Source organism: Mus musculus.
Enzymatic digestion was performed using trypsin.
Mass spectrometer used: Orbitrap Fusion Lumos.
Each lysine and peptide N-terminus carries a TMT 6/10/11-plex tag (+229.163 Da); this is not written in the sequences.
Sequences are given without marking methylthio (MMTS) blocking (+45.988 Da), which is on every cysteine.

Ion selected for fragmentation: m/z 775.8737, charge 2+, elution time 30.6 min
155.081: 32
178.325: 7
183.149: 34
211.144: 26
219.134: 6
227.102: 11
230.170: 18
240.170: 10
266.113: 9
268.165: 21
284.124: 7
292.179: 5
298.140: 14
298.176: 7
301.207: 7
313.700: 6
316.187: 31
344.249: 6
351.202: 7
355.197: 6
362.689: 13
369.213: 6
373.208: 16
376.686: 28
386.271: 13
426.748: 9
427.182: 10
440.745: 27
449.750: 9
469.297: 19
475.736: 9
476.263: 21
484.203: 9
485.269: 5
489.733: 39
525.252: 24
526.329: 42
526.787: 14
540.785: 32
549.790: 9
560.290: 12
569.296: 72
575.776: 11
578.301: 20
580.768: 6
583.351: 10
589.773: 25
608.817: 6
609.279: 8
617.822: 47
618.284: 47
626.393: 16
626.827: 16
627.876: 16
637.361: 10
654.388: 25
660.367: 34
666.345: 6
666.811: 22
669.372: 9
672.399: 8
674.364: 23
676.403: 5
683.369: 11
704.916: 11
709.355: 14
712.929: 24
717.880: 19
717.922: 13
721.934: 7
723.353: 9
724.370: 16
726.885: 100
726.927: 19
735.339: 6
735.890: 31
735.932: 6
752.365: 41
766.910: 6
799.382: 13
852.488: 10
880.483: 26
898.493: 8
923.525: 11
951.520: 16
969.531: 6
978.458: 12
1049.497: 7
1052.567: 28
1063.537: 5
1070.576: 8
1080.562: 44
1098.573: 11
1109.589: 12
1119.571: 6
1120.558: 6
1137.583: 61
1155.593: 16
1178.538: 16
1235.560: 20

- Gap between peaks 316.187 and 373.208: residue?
  The residue matching the gap of 57.021 is glycine (G), residue mass 57.021.

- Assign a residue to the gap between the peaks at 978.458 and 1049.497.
  Measured gap 71.039 versus residue mass 71.037: a match to alanine (A).

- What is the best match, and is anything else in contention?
  RAS[Phospho]GAPEAEGPLS 99%

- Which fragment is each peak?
  726.885 = prec-H3PO4(2+), 569.296 = b10-H3PO4(2+), 1137.583 = b10-H3PO4, 617.822 = b11-H3PO4(2+), 618.284 = b10(2+), 1080.562 = b9-H3PO4, 526.329 = b3-H3PO4, 752.365 = b5, 489.733 = b7(2+), 183.149 = int PL-CO, 155.081 = int GP, 540.785 = b9-H3PO4(2+), 316.187 = y3, 440.745 = b7-H3PO4(2+), 880.483 = b7-H3PO4, 211.144 = int PL, 654.388 = b5-H3PO4, 589.773 = b9(2+), 525.252 = b8(2+), 674.364 = b12-H3PO4(2+), 666.811 = b11(2+), 268.165 = int GPL, 476.263 = b8-H3PO4(2+), 1235.560 = b10, 230.170 = whole tag, 373.208 = y4, 1178.538 = b9, 724.370 = a5, 951.520 = b8-H3PO4, 298.140 = int APE, 386.271 = b1, 799.382 = y8, 978.458 = b7, 227.102 = int PE, 583.351 = b4-H3PO4, 427.182 = int PEAE, 266.113 = int EGP-H2O, 723.353 = b12(2+), 484.203 = int PEAEG, 609.279 = b10-H2O(2+), 284.124 = int EGP, 1049.497 = b8, 298.176 = y3-H2O, 735.339 = b5-NH3, 219.134 = y2, 355.197 = y4-H2O, 580.768 = b9-H2O(2+)

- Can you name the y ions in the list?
  y2, y3, y4 and y8.